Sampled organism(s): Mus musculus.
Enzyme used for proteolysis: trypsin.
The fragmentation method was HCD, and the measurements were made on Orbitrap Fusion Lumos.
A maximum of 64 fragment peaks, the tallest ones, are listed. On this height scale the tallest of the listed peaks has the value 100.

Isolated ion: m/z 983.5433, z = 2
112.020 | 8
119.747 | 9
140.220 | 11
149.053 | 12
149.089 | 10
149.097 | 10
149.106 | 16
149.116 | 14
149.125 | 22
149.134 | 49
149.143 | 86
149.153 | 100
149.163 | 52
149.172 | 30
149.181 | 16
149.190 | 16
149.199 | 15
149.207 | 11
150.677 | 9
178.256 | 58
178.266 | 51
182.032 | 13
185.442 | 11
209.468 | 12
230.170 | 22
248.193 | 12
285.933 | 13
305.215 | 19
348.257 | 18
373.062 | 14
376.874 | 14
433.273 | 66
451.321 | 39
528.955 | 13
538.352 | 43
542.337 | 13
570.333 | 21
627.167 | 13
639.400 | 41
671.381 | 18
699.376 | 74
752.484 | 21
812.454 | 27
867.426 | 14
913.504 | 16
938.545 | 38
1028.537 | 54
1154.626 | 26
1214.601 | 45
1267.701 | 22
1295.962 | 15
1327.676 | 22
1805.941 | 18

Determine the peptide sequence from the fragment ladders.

The precursor at m/z 983.5433 with charge 2+ has a neutral mass of 1965.072 Da.

y series, reading in from the C-terminus, initial value water plus a proton (19.018):
y1 451.321: +432.303 = K(+304.21)
y2 538.352: +87.031 = S
y3 639.400: +101.048 = T
y4 752.484: +113.084 = L/I
y 938.545: +186.061 = a gap (could be W, or A + D, or E + G, in either order)
y 1154.626: +216.081 = a gap (could be D + T, or E + S, in either order)
y 1267.701: +113.075 = L/I
Step from the last y ion to MH+: 698.38 = a gap that this step does not resolve

b series from the N-terminal end, starting value H+ (1.007):
b1 433.273: +432.266 = Q with the terminal +304.21
b2 570.333: +137.060 = H
b3 699.376: +129.043 = E
b4 812.454: +113.078 = L/I
b5 913.504: +101.050 = T
b6 1028.537: +115.033 = D
b 1214.601: +186.064 = a gap (could be W, or A + D, or E + G, in either order)
b 1327.676: +113.075 = L/I
Remainder from the last b ion to MH+ minus water: 620.39 = a gap that this step does not resolve

Putting the steps together: [+304.2071]-QHELTD{186.064}LTSK[+304.2071]. This is not a full sequence. L is written for L/I.

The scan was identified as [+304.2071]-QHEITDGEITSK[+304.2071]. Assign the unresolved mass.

- GE: calculated 186.064, observed 186.064
Peptide mass: 1965.066 Da (calculated).

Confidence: very high
Ions assigned: 305.22 cleaved tag; 433.27 b1; 451.32 y1; 538.35 y2; 542.34 a2; 570.33 b2; 639.40 y3; 671.38 a3; 699.38 b3; 752.48 y4; 812.45 b4; 913.50 b5; 938.55 y6; 1028.54 b6; 1154.63 y8; 1214.60 b8; 1267.70 y9; 1327.68 b9